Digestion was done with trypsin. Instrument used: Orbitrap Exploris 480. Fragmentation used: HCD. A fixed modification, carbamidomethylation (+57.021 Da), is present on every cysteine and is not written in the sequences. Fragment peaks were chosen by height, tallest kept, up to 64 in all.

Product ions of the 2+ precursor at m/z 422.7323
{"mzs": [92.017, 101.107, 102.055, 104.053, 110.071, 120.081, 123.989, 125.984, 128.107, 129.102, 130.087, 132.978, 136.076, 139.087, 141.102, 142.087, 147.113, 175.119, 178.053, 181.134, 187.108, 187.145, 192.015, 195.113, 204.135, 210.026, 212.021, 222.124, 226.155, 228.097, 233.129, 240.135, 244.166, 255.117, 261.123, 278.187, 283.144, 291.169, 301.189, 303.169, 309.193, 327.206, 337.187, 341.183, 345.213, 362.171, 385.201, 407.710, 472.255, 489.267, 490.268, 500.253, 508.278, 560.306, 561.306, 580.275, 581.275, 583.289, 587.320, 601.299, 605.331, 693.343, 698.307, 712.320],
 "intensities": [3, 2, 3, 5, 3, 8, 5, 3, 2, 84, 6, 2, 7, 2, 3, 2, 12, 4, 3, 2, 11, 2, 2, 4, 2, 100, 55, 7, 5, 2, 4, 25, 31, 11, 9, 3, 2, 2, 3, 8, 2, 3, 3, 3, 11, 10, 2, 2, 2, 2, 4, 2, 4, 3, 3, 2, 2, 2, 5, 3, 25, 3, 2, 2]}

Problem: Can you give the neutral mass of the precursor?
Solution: Taking the proton mass 1.00728 off the m/z and then multiplying by 2 gives 843.450 Da.

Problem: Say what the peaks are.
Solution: {"147.113": "y1", "244.166": "y2", "345.213": "y3", "508.278": "y4", "605.331": "y5", "303.169": "y5²⁺", "240.135": "b2", "337.187": "b3", "500.253": "b4", "601.299": "b5", "129.102": "y1-H2O", "130.087": "y1-NH3", "226.155": "y2-H2O", "327.206": "y3-H2O", "490.268": "y4-H2O", "587.320": "y5-H2O", "222.124": "b2-H2O", "583.289": "b5-H2O", "309.193": "a3", "472.255": "a4", "362.171": "int PYT", "101.107": "K immonium", "136.076": "Y immonium"}

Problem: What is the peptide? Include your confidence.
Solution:
1. (pyro)-QKPYTPK	very high